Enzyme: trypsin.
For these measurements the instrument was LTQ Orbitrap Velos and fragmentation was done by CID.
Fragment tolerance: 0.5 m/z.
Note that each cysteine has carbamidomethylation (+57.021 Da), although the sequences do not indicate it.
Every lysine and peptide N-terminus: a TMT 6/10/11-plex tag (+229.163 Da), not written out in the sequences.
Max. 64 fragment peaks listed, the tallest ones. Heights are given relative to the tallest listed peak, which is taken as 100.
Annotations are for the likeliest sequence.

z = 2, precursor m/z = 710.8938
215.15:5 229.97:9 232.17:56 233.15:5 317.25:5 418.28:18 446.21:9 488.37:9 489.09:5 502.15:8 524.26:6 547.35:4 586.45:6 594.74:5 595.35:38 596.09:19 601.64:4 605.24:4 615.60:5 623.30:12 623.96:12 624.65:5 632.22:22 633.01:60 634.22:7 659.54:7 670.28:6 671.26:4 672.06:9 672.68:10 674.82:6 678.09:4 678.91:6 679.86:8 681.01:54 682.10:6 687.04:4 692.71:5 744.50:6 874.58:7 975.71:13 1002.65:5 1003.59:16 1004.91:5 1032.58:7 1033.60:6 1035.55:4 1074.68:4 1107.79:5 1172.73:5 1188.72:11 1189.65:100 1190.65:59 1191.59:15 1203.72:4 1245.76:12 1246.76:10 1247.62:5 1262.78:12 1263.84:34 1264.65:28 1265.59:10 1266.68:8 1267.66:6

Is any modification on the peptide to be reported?
No, nothing to report.

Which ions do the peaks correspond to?
232.17: y2+ +GR | 547.35: y5+ +EAD | 975.71: y7+ +AK | 488.37: y7++ | 317.25: b1+ +S | 446.21: b2+ +E | 874.58: b4+ +AK | 1003.59: b5+ +E | 1074.68: b6+ +A | 1189.65: b7+ +D | 595.35: b7++ | 623.96: b8++ +G | 215.15: y2-NH3+ | 1172.73: b7-NH3+ | 418.28: y4+ or a2+ | 1190.65: b7+ isotope

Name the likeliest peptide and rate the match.
SEAKEADGR [99%]

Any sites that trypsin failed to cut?
1 missed: after K4.